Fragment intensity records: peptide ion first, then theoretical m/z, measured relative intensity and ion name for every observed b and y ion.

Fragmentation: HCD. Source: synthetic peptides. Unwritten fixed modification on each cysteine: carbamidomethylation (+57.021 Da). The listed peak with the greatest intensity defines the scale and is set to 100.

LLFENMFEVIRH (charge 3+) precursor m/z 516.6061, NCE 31
661.322|100 "y10++"
800.441|66 "y6"
653.373|63 "y5"
156.077|56 "y1"
227.175|48 "b2"
524.330|40 "y4"
312.178|31 "y2"
1045.525|31 "y8"
425.262|30 "y3"
523.266|29 "y8++"
587.787|24 "y9++"
717.864|24 "y11++"
931.482|19 "y7"
1174.567|8 "y9"
466.245|5 "y7++"
748.370|5 "b6"
262.669|4 "y4++"
400.724|4 "y6++"
617.329|4 "b5"
327.190|2 "y5++"
374.244|2 "b3"
503.286|1 "b4"

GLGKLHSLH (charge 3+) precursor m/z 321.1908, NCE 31
156.077|100 "y1"
396.230|39 "y7++"
356.193|29 "y3"
493.252|28 "y4"
606.336|27 "y5"
269.161|19 "y2"
247.130|10 "y4++"
303.672|8 "y5++"
367.719|7 "y6++"
171.113|6 "b2"

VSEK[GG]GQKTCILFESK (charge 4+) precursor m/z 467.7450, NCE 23
510.256|100 "y4"
623.316|96 "b10++"
566.774|61 "b9++"
590.301|34 "y14+++"
234.145|19 "y2"
363.187|9 "y3"
655.842|9 "y11++"
679.858|9 "b11++"
312.174|7 "y5++"
378.185|7 "b9+++"
255.632|6 "y4++"
561.291|6 "y13+++"
518.277|5 "y12+++"
147.113|4 "y1"
187.108|4 "b2"
545.612|4 "b13+++"
615.310|4 "b5"
372.188|3 "b6++"
486.759|3 "b8++"
563.302|3 "y9++"
736.424|3 "y6"
743.368|3 "b6"
279.648|2 "b4++"
415.880|2 "b10+++"
453.575|2 "b11+++"
776.911|2 "y12++"
871.463|2 "b7"
499.255|1 "y8++"
627.332|1 "y10++"
753.393|1 "b12++"
896.455|1 "y7"

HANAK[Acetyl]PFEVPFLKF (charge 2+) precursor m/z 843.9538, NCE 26
1036.521|100 "b9"
651.386|71 "y5"
564.289|70 "b5"
1123.619|69 "y9"
1393.726|47 "b12"
294.181|45 "y2"
209.103|39 "b2"
1280.642|32 "b11"
1478.804|30 "y12"
937.453|25 "b8"
750.455|21 "y6"
518.764|9 "b9++"
808.410|9 "b7"
1293.724|9 "y10"
469.230|6 "b8++"

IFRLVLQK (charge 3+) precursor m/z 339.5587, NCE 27
452.292|100 "y7++"
629.413|30 "b5"
147.113|13 "y1"
378.758|8 "y6++"
388.255|7 "y3"
417.261|7 "b3"
530.345|6 "b4"
275.171|4 "y2"
315.210|2 "b5++"
600.408|2 "y5"
487.324|1 "y4"

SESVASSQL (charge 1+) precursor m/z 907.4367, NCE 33
304.114|100 "b3"
217.082|82 "b2"
260.160|32 "y2"
403.182|31 "b4"
474.219|31 "b5"
347.193|18 "y3"
434.225|9 "y4"
505.262|9 "y5"
561.251|6 "b6"